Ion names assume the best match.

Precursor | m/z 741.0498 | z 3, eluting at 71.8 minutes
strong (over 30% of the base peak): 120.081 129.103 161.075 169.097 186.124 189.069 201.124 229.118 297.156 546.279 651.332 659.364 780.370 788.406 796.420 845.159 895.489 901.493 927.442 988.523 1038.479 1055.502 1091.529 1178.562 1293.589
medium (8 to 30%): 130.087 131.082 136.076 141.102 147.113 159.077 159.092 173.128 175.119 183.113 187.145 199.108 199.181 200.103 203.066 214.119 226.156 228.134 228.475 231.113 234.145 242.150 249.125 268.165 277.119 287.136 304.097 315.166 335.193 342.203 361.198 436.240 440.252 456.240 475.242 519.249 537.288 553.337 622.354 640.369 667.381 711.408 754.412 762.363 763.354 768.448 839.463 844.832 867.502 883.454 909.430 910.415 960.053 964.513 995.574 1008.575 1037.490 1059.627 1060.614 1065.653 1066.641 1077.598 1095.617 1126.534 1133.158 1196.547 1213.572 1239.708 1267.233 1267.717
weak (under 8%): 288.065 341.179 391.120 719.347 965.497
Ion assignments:
* 147.113 = y1
* 234.145 = y2
* 335.193 = y3
* 436.240 = y4
* 537.288 = y5
* 651.332 = y6
* 780.370 = y7
* 927.442 = y8
* 1055.502 = y9
* 1126.534 = y10
* 1213.572 = y11
* 883.454 = y16++
* 229.118 = b2
* 342.203 = b3
* 796.420 = b7
* 895.489 = b8
* 1008.575 = b9
* 129.103 = y1-H2O
* 130.087 = y1-NH3
* 159.092 = y3-H2O++
* 762.363 = y7-H2O
* 763.354 = y7-NH3
* 909.430 = y8-H2O
* 910.415 = y8-NH3
* 1037.490 = y9-H2O
* 1038.479 = y9-NH3
* 519.249 = y9-H2O++
* 1196.547 = y11-NH3
* 1077.598 = b10-H2O
* 201.124 = a2
* 287.136 = int SAQ
* 440.252 = int PKDV
* 553.337 = int PKDVI
* 640.369 = int PKDVIS
* 120.081 = immonium F
Candidate: DILNPKDVISAQFENTTTSK
Confidence: 0.99
Mods: none; Elemental formula: C96H157N25O35; Calculated monoisotopic mass: 2220.1274 Da; Protein match: Zinc finger MYM-type protein 4 (ZMYM4, Q5VZL5); Species: Homo sapiens
Looks chimeric with: GMDSCSLEIANWR (2+), giving y1 175.119, b2 189.069, b3 304.097, y2 361.198, y3 475.242, y4 546.279, y5 659.364, y6 788.406, y7 901.493, y8 988.523, y9 1091.529, y10 1178.562, y11 1293.589

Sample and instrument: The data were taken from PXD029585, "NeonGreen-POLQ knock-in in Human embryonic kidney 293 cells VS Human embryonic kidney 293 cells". Sample source (organism): Homo sapiens. The sample: strain: HEK-293T; material: nuclear extract; extract: mNeonGreen-Trap immunoprecipitation. Proteolysis was carried out with trypsin. Acquisition: HCD on Orbitrap Exploris 480.